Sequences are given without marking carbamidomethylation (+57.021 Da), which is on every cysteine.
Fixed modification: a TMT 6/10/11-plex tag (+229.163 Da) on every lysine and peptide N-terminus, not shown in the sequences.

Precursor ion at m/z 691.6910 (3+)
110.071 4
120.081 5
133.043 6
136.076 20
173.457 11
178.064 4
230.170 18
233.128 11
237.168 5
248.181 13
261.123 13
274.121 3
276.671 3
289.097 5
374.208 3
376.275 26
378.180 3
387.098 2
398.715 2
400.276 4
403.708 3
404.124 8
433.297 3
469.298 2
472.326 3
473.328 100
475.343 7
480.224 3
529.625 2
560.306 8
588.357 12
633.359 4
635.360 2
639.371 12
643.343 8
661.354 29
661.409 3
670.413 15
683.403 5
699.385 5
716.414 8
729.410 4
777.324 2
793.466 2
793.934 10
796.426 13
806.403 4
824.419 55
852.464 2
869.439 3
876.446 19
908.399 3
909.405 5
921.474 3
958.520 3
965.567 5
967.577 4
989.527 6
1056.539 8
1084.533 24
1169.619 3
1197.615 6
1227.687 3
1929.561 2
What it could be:
1. GICTYPYICQDPK: 99%
Elemental formula: C87[13C]8H147N19[15N]2O26S2; Precursor mass error: +1.7 ppm; Bond coverage: 11 of 12; Taxon: Homo sapiens; Order not shown by the fragments: G1-I2
Fragment assignments:
110.071 4 ?
120.081 5 ?
133.043 6 imm. C(cam)
136.076 20 imm. Y
173.457 11 ?
178.064 4 ?
230.170 18 cleaved tag
233.128 11 internal-YP-28
237.168 5 y2(2+)
248.181 13 ?
261.123 13 internal-YP
274.121 3 internal-IC
276.671 3 ?
289.097 5 internal-CQ
374.208 3 internal-PYI
376.275 26 y1
378.180 3 ?
387.098 2 ?
398.715 2 ?
400.276 4 b2
403.708 3 ?
404.124 8 internal-CQD
433.297 3 ?
469.298 2 ?
472.326 3 ?
473.328 100 y2
475.343 7 ?
480.224 3 ?
529.625 2 ?
560.306 8 b3
588.357 12 y3
633.359 4 a4
635.360 2 ?
639.371 12 ?
643.343 8 b4-18
661.354 29 b4
661.409 3 ?
670.413 15 ?
683.403 5 ?
699.385 5 y4-17
716.414 8 y4
729.410 4 ?
777.324 2 internal-PYICQD
793.466 2 ?
793.934 10 ?
796.426 13 a5
806.403 4 b5-18
824.419 55 b5
852.464 2 ?
869.439 3 ?
876.446 19 y5
908.399 3 ?
909.405 5 ?
921.474 3 b6
958.520 3 ?
965.567 5 ?
967.577 4 ?
989.527 6 y6
1056.539 8 a7
1084.533 24 b7
1169.619 3 a8
1197.615 6 b8
1227.687 3 ?
1929.561 2 ?

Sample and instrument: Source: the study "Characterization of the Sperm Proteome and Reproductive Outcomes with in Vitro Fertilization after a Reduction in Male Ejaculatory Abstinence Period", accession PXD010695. Biological source: Homo sapiens. Conditions of this sample: material: sperm from semen; clinical group: normal. The proteins underwent trypsin digestion. Instrument: Orbitrap Fusion, HCD.